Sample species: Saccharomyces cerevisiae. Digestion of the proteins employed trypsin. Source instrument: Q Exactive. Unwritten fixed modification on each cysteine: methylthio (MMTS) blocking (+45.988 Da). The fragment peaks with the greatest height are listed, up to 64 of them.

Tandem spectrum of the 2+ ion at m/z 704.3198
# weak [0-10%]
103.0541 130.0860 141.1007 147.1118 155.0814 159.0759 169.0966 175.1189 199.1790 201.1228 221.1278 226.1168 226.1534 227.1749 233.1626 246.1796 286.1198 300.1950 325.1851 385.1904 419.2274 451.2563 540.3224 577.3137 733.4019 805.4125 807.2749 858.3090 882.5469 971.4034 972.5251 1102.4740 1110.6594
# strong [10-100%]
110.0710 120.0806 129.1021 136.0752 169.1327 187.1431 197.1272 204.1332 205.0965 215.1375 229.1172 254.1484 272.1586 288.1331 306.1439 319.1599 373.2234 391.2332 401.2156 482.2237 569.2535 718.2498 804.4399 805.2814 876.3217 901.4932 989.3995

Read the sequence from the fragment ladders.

Since the precursor at m/z 704.3198 has charge 2+, its neutral mass is 1406.625 Da.

y ladder, read from the C-terminal end, beginning with water plus a proton (19.018):
y1 147.1118: +128.0940 = K
y2 204.1332: +57.0214 = G
y3 319.1599: +115.0267 = D
y4 482.2237: +163.0638 = Y
y5 569.2535: +87.0298 = S
y6 718.2498: +148.9963 = C(+45.99)
y7 805.2814: +87.0316 = S
y8 876.3217: +71.0403 = A
y9 989.3995: +113.0778 = L/I
y10 1102.4740: +113.0745 = L/I
Mass difference, last y ion to MH+: 305.16 = a gap, left open

The b series is read from the N-terminus and starts from a proton (1.007):
b2 205.0965: +204.0892 = a gap (could be F + G, in either order)
b3 306.1439: +101.0474 = T
b4 419.2274: +113.0835 = L/I

Putting the steps together: [204.0892 Da]TLLASCSYDGK. This is not a full sequence. I and L are not distinguished.

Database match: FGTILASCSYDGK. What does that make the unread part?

Gap 204.0892 -> FG (204.090)
Its calculated mass is 1406.621 Da, and the precursor gives 1406.625.

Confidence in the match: confident
Marked peaks:
120.0806,immonium F
129.1021,y1-H2O
130.0860,y1-NH3
136.0752,immonium Y
147.1118,y1
159.0759,internal GT
187.1431,internal TI-CO
197.1272,internal TI-H2O
199.1790,internal IL-CO
204.1332,y2
205.0965,b2
215.1375,internal TI
227.1749,internal IL
254.1484,internal GTI-H2O
272.1586,internal GTI
288.1331,b3-H2O
306.1439,b3
319.1599,y3
391.2332,a4
401.2156,b4-H2O
419.2274,b4
482.2237,y4
569.2535,y5
718.2498,y6
805.2814,y7
858.3090,y8-H2O
876.3217,y8
989.3995,y9
1102.4740,y10